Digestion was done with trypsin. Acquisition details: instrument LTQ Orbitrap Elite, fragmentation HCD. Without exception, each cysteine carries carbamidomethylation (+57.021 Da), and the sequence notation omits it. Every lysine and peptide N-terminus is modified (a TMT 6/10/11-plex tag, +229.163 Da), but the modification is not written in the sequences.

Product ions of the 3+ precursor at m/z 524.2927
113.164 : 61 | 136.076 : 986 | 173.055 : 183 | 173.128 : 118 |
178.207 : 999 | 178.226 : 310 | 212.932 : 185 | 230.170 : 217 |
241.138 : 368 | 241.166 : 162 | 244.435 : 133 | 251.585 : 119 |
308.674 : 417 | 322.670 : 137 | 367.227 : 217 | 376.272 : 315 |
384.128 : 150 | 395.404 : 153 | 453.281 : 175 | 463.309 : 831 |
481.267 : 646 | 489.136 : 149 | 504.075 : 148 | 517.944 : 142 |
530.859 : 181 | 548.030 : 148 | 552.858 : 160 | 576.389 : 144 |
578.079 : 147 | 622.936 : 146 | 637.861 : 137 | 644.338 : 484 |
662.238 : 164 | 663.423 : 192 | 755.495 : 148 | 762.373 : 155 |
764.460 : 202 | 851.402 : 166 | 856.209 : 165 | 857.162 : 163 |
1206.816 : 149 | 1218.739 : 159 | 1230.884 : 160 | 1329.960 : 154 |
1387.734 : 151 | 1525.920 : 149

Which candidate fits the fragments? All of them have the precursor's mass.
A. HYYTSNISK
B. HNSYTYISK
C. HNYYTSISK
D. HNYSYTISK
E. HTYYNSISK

C

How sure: 0.99
Explained peaks: 376.272 (y1); 463.309 (y2); 576.389 (y3); 663.423 (y4); 764.460 (y5); 367.227 (b1); 481.267 (b2); 241.138 (b2^2); 644.338 (b3); 322.670 (b3^2); 453.281 (a2); 136.076 (immonium Y); 230.170 (whole tag)